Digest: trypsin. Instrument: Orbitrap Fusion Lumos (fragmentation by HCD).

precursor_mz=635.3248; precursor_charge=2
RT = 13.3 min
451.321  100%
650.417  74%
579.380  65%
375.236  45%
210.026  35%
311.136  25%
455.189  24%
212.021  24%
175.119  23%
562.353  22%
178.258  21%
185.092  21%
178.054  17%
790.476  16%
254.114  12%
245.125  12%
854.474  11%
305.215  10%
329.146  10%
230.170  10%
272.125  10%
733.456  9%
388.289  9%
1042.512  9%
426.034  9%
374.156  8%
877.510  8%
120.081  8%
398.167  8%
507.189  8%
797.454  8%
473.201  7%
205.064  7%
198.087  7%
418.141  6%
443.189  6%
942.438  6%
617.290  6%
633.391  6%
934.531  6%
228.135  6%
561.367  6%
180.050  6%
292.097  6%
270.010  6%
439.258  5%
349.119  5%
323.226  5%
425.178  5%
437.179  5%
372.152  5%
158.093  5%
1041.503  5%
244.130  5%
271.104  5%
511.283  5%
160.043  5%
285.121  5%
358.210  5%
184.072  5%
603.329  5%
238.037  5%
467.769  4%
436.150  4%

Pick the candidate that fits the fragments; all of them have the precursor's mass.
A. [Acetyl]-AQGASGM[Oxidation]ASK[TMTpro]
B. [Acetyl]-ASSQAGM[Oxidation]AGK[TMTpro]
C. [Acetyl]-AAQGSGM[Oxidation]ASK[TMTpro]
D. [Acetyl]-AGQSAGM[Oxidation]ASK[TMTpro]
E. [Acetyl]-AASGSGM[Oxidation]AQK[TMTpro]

Choose E, [Acetyl]-AASGSGM[Oxidation]AQK[TMTpro].

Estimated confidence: 0.99
Marked peaks: 451.321 = y1 | 650.417 = y3 | 579.380 = y2 | 311.136 = b4-H2O | 455.189 = b6-H2O | 562.353 = y2-NH3 | 185.092 = b2 | 790.476 = y5-CH4SO | 254.114 = b3-H2O | 854.474 = y5 | 305.215 = cleaved tag | 329.146 = b4 | 272.125 = b3 | 733.456 = y4-CH4SO | 877.510 = y6-CH4SO | 398.167 = b5-H2O | 797.454 = y4 | 473.201 = b6 | 205.064 = int GM[Oxidation] | 633.391 = y3-NH3 | 934.531 = y7-CH4SO | 561.367 = y2-H2O | 292.097 = int SGM[Oxidation] | 349.119 = int GSGM[Oxidation] | 244.130 = a3 | 603.329 = prec-CH4SO^2